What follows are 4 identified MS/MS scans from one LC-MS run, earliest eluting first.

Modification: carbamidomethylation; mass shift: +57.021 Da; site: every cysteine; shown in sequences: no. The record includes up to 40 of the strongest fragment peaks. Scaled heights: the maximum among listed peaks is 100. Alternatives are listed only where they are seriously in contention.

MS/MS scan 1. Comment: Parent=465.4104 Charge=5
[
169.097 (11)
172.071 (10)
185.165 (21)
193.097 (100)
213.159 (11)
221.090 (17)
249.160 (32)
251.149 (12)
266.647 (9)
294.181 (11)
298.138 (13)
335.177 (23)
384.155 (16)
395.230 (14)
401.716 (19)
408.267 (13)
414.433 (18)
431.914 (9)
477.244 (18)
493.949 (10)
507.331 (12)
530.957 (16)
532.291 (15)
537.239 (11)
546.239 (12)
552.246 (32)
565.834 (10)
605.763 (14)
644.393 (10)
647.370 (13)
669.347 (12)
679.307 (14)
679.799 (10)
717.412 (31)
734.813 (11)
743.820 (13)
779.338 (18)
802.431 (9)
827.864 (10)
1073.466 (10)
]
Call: GYYLGNPAEFHDSSDHHTFK via the M+1 peak
Reliability: fairly high
Also possible: GYYLGN(deam)PAEFHDSSDHHTFK, very low
A deamidated peptide is hard to tell from a heavier isotope of the unmodified one.
Matched intensity: 57%; Protein: Reticulocalbin-1 (RCN1, Q15293); Species: Homo sapiens; Neutral mass: 2322.016 Da (M+1 peak); Order not fixed by the main ion series: G1-Y2, L4-N6, D12-D15, F19-K20
Labelled peaks (top candidate):
169.097	int. PA
172.071	int. GN
193.097	a(2)
221.090	b(2)
266.647	y(4)(2+)
294.181	y(2)
298.138	int. PAE
335.177	y(5)(2+)
384.155	b(3)
395.230	y(3)
532.291	y(4)
537.239	y(9)(2+)
552.246	y(14)(3+)
605.763	y(10)(2+)
669.347	y(5)
679.307	y(11)(2+)
734.813	y(12)-H2O(2+)
743.820	y(12)(2+)
779.338	y(13)(2+)
827.864	y(14)(2+)
1073.466	y(9)

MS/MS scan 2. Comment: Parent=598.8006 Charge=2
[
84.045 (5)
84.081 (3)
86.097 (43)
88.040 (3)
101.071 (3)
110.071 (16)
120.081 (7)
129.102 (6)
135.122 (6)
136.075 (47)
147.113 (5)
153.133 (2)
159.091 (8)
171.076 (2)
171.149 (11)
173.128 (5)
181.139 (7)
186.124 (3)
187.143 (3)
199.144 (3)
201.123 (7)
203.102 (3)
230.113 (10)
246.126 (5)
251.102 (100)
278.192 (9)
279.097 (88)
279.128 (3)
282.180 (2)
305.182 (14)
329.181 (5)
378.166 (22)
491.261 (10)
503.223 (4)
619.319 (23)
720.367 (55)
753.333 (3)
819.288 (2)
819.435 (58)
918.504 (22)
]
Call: DYVVTGAWSAK
Reliability: high
Mass error: -0.6 ppm; Matched intensity: 79%; Protein: Phosphoserine aminotransferase (PSAT1, Q9Y617); Species: Homo sapiens; Neutral mass: 1195.587 Da; Order not fixed by the main ion series: D1-Y2, G6-A7, S9-A10
Labelled peaks:
84.081	immonium K-NH3
88.040	a(1)
129.102	y(1)-H2O
136.075	immonium Y
147.113	y(1)
159.091	immonium W
171.149	int. VV-CO
199.144	int. VV
201.123	y(2)-NH3
230.113	int. TGA
251.102	a(2)
279.097	b(2)
305.182	y(3)
329.181	int. VTGA
378.166	b(3)
491.261	y(4)
619.319	y(6)
720.367	y(7)
819.435	y(8)
918.504	y(9)

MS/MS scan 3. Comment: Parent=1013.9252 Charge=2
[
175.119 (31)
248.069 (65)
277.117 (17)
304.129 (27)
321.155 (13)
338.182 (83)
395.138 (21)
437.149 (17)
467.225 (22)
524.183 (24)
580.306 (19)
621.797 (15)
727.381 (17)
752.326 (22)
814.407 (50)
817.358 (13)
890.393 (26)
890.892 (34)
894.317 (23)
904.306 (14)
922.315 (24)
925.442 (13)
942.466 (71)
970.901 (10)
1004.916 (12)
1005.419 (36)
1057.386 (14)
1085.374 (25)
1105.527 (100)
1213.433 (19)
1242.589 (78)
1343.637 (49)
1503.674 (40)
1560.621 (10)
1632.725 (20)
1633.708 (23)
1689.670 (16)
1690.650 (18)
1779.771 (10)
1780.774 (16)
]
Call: SCFECTHYQSFLEYR
Reliability: high
Mass error: +0.5 ppm; Matched intensity: 89%; Protein: Catechol O-methyltransferase (COMT, P21964); Species: Homo sapiens; Neutral mass: 2025.836 Da; Order not fixed by the main ion series: S1-C2
Labelled peaks:
175.119	y(1)
248.069	b(2)
277.117	int. FE
321.155	y(2)-NH3
338.182	y(2)
395.138	b(3)
437.149	int. CFE
467.225	y(3)
524.183	b(4)
580.306	y(4)
621.797	y(9)(2+)
727.381	y(5)
814.407	y(6)
890.393	y(13)(2+)
890.892	y(13)(2+) isotope
894.317	a(7)
904.306	b(7)-H2O
922.315	b(7)
925.442	y(7)-NH3
942.466	y(7)
1004.916	parent-H2O(2+)
1005.419	parent-NH3(2+)
1057.386	a(8)
1085.374	b(8)
1105.527	y(8)
1213.433	b(9)
1242.589	y(9)
1343.637	y(10)
1503.674	y(11)
1560.621	b(12)
1689.670	b(13)
1779.771	y(13)
1780.774	y(13) isotope

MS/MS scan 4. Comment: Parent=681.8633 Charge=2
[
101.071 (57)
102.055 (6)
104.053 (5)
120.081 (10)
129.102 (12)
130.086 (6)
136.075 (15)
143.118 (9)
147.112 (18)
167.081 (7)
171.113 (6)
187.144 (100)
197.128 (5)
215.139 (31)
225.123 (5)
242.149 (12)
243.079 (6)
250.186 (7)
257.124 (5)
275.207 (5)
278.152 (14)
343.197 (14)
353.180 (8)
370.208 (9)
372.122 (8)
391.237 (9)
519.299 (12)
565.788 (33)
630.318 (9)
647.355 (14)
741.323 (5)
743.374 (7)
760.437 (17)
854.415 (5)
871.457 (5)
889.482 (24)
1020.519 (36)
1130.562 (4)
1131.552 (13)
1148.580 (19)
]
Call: TLQMELQQIMK
Reliability: high
Mass error: +5.4 ppm; Matched intensity: 81%; Neutral mass: 1361.712 Da; Order not fixed by the main ion series: T1-L2
Labelled peaks:
101.071	immonium Q
102.055	immonium E
104.053	immonium M
129.102	y(1)-H2O
130.086	y(1)-NH3
147.112	y(1)
187.144	a(2)
197.128	b(2)-H2O
215.139	b(2)
242.149	int. LQ
257.124	int. QQ
278.152	y(2)
343.197	b(3)
370.208	int. LQQ
391.237	y(3)
519.299	y(4)
565.788	y(9)-H2O(2+)
647.355	y(5)
760.437	y(6)
889.482	y(7)
1020.519	y(8)
1130.562	y(9)-H2O
1131.552	y(9)-NH3
1148.580	y(9)

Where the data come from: Origin (species): Homo sapiens. Sample conditions: strain: HCA2-hTert; material: primary fibroblasts; genotype: ATG7 knockout; treatment: heavy SILAC labeling (13C6 Arg, 13C6 Lys); time: 6 days of labeling; medium: SILAC MEM with 15% dialyzed FBS; setting: confluent quiescent culture. Acquired with HCD fragmentation.